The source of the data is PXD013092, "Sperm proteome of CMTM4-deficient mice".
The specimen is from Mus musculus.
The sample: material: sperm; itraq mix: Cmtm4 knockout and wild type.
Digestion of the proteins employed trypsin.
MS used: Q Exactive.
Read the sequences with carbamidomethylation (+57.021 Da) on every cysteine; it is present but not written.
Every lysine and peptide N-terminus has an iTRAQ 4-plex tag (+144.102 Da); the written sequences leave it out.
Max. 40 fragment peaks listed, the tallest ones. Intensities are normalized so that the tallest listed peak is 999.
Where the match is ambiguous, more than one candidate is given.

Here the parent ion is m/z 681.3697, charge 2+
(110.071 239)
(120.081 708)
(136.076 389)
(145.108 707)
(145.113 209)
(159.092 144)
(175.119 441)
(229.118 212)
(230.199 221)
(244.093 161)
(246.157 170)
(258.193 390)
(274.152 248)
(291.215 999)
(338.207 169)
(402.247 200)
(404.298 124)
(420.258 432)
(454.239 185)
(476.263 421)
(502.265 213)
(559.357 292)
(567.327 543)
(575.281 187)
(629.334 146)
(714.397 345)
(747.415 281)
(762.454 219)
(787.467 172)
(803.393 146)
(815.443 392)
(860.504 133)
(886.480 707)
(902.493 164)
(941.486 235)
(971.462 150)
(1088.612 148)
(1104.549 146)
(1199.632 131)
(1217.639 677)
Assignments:
ion	m/z
whole tag	145.108
y1	175.119
y5	559.357
b4	575.281
y7	787.467
b6	803.393
y8	902.493
Candidates: {"SLDDIDLSALR": "moderate, 70%", "LSDDIDLSALR": "very low, 20%"}
Observed mass: 1360.725 Da